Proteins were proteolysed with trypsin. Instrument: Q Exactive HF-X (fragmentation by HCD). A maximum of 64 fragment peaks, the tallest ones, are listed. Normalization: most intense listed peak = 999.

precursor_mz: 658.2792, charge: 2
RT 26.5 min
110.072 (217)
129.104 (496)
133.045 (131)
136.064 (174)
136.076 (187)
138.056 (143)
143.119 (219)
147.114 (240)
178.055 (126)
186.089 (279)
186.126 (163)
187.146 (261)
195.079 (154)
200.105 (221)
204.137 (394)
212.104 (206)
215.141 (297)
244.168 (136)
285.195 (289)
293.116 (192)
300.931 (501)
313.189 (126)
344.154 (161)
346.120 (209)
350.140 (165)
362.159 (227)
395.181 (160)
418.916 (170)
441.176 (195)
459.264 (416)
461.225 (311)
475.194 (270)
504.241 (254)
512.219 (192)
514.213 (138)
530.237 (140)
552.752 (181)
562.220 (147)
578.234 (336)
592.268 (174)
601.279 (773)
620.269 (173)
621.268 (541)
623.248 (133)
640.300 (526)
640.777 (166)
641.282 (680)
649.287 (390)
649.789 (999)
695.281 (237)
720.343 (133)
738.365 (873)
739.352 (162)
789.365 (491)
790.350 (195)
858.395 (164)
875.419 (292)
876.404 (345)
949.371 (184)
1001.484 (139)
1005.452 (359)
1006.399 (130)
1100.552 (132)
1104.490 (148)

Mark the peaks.
110.072 immonium H
136.076 immonium Y
293.116 y2-17
350.140 y3-17
362.159 b3
395.181 b7^2
461.225 b4
475.194 b8^2
621.268 b5
695.281 y6
949.371 b8
1006.399 b9

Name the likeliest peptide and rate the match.
- SHHVC(cam)PAC(cam)GQY, probability 99%

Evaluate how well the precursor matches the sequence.
The theoretical m/z is 658.2690, which gives an error of +15.5 ppm.

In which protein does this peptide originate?
Large ribosomal subunit protein bL32 (rpmF, A0A2R8A1C0, Carnobacterium divergens), residues 39 to 49 (other genes whose proteins hold it: 1).

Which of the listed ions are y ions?
y6.

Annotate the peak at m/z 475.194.
The identity of the m/z 475.194 peak is b8^2: the first 8 residues (SHHVCPAC), charge 2+.